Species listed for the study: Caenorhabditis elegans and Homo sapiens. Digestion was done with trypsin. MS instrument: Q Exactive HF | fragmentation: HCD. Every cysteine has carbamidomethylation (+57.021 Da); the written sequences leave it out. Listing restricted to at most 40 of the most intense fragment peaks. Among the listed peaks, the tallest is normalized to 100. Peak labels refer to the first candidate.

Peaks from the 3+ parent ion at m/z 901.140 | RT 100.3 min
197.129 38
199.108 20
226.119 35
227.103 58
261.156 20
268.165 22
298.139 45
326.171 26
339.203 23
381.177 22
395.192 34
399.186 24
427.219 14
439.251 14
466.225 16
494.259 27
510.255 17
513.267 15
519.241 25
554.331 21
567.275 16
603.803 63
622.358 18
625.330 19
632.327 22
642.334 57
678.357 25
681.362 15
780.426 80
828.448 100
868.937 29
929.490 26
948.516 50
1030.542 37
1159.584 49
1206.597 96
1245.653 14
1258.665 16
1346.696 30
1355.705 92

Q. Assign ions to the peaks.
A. 197.129 -> VP internal, 199.108 -> TP internal, 227.103 -> PE internal, 261.156 -> y2, 268.165 -> PAV internal, 298.139 -> EPA internal, 326.171 -> PVE internal, 339.203 -> AVPA internal, 395.192 -> PEPA internal, 399.186 -> PEAT internal, 427.219 -> TPVE internal, 494.259 -> PEPAV internal, 513.267 -> b5, 519.241 -> y4, 567.275 -> PAPEAT internal, 632.327 -> y5, 678.357 -> y12²⁺, 681.362 -> b7, 780.426 -> b8, 828.448 -> y7, 868.937 -> y16-NH3²⁺, 929.490 -> y8, 948.516 -> b10, 1030.542 -> y9, 1159.584 -> y10, 1245.653 -> b13, 1258.665 -> y11, 1346.696 -> b14, 1355.705 -> y12

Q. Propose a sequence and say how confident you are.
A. SAKPEPAVPAPEATPVETTPVIEENK (99%)

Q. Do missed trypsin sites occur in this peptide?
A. No.

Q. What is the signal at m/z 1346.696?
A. For m/z 1346.696, the assignment is b14: the first 14 residues (SAKPEPAVPAPEAT), charge 1+.